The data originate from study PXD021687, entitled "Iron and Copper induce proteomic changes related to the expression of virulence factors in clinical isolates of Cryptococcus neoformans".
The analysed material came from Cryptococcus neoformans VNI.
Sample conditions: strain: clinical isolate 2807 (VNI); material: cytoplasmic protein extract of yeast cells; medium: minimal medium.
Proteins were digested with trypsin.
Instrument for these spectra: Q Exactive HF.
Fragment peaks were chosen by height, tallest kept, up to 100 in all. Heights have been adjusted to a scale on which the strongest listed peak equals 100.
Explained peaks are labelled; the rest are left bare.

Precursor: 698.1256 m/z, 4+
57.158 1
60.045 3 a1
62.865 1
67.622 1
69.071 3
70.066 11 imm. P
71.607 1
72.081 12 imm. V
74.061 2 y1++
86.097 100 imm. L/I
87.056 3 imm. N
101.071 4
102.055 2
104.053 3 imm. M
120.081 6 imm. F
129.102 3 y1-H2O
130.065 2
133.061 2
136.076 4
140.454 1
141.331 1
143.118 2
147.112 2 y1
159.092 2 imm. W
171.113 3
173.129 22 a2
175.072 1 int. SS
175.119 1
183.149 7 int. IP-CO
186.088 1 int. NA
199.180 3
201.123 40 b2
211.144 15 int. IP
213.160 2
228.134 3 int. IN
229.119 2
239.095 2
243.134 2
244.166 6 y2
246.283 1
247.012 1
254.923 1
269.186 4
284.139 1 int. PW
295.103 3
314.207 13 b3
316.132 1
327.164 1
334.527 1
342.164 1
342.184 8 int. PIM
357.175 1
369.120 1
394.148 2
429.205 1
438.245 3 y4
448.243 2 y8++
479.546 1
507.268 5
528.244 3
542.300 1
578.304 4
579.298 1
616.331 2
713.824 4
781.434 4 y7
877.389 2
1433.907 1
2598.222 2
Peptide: SLIPIMPWGSSIINNASINPFVGHPK
Estimated probability: 0.90
Next best: none
Elemental formula: C129H201N33O34S
Bonds covered: 7 of 25
Source protein: Glucose and ribitol dehydrogenase (CNAG_00984, J9VLN0)